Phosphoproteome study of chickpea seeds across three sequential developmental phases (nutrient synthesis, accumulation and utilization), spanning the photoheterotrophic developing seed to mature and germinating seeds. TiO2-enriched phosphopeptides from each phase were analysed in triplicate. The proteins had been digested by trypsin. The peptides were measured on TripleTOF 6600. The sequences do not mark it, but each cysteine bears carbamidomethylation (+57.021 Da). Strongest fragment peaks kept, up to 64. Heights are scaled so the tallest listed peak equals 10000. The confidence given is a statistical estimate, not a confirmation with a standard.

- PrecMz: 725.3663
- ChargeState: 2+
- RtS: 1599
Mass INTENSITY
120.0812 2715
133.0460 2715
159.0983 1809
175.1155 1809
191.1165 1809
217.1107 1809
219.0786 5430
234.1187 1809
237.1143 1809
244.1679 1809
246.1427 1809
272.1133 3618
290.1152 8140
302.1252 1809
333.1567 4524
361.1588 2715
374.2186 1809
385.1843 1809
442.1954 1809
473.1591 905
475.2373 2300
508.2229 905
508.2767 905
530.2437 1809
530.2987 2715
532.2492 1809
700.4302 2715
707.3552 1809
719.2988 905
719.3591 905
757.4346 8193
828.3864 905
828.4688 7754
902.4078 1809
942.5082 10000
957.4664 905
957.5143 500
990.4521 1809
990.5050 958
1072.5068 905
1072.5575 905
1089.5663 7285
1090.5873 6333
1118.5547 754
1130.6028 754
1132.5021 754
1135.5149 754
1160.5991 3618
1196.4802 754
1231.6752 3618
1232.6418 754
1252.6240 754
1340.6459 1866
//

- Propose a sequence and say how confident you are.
  SMAAFNAGAVGVGAAR (secure)

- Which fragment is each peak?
  y11 at 942.5082, y9 at 757.4346, b3 at 290.1152, y10 at 828.4688, y12 at 1089.5663, b2 at 219.0786, a4 at 333.1567, y13 at 1160.5991, y14 at 1231.6752, immonium F at 120.0812, b4 at 361.1588, y6 at 530.2987, y1 at 175.1155, y4 at 374.2186, b10-H2O at 902.4078, b5 at 508.2229, y12-NH3 at 1072.5575

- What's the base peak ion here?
  m/z 942.5082 represents y11, namely the last 11 residues (NAGAVGVGAAR), charge 1+.

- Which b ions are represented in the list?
  b2, b3, b4 and b5.

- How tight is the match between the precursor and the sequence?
  Against the calculated m/z of 725.3670, the error is -1.0 ppm.